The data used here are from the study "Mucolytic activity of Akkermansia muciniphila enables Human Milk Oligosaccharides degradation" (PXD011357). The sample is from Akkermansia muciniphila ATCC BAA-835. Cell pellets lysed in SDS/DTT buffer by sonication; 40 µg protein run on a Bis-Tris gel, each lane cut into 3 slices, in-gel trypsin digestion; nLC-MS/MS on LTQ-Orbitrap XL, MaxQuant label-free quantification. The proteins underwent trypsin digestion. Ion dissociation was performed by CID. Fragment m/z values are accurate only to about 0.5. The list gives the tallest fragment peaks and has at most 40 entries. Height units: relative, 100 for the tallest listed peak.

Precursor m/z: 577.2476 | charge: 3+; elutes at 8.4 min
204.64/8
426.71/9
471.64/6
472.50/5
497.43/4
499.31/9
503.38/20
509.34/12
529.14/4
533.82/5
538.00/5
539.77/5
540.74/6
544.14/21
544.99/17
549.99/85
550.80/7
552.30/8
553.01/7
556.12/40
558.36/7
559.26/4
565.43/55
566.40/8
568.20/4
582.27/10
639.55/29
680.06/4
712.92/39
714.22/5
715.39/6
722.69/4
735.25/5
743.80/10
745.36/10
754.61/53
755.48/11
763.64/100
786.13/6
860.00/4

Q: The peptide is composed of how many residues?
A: 17 amino acid residues.

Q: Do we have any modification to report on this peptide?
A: Yes - oxidation on M2 and oxidation on M4.

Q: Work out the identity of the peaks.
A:
ion	m/z
y15²⁺ or b15²⁺	763.64
y14²⁺	712.92
y13²⁺	639.55
y15-H2O³⁺	503.38
y15³⁺	509.34
y12²⁺	582.27
b7-H2O	745.36
y9²⁺ or y13³⁺	426.71
b9-H2O²⁺	499.31
y8	715.39
y11²⁺	533.82

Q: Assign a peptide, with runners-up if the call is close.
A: GM(ox)TM(ox)NPVDHPNGGGEGK
Probability correct: 99%

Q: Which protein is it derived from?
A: Large ribosomal subunit protein uL2 (rplB, B2UMT7), residues 222 to 238.

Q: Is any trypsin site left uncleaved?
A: No missed cleavages.

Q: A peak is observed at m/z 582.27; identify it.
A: That's y12²⁺ at m/z 582.27, in other words the last 12 residues (PVDHPNGGGEGK), charge 2+.

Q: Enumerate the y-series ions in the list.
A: y8, y11, y12, y13, y14 and y15.